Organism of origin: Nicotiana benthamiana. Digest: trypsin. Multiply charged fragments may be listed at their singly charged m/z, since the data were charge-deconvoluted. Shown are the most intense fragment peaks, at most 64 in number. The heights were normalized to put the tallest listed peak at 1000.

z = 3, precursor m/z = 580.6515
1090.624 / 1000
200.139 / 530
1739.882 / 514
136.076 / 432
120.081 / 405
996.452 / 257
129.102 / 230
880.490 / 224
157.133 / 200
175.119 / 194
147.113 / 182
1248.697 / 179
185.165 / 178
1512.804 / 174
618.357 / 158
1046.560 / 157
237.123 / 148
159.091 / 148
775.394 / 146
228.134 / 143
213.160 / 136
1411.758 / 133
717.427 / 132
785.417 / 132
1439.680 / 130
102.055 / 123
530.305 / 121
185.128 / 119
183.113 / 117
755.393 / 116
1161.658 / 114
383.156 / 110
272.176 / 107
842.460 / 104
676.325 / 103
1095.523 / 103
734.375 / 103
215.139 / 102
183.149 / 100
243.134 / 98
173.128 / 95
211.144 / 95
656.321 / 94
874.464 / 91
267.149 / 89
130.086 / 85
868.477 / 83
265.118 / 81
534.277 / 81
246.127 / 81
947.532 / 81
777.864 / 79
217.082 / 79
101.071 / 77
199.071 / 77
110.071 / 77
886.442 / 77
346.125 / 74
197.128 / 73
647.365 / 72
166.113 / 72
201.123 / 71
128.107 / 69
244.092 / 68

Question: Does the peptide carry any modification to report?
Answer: No, none to report.

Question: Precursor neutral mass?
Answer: 1738.933 Da, obtained as 3 × (m/z − 1.00728).

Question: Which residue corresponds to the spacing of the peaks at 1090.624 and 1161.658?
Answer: The gap amounts to 71.034; the matching residue is alanine (A) at residue mass 71.037.

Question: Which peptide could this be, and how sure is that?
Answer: NLTYSAPLYVDVTKR, 99%

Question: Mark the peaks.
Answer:
y9	1090.624
a2	200.139
Y immonium	136.076
y7	880.490
y1	175.119
y11	1248.697
y13	1512.804
y5	618.357
b2	228.134
y12	1411.758
y6	717.427
y10	1161.658

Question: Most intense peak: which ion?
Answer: The ion y9 gives the peak at m/z 1090.624; it corresponds to the last 9 residues (PLYVDVTKR), charge 1+.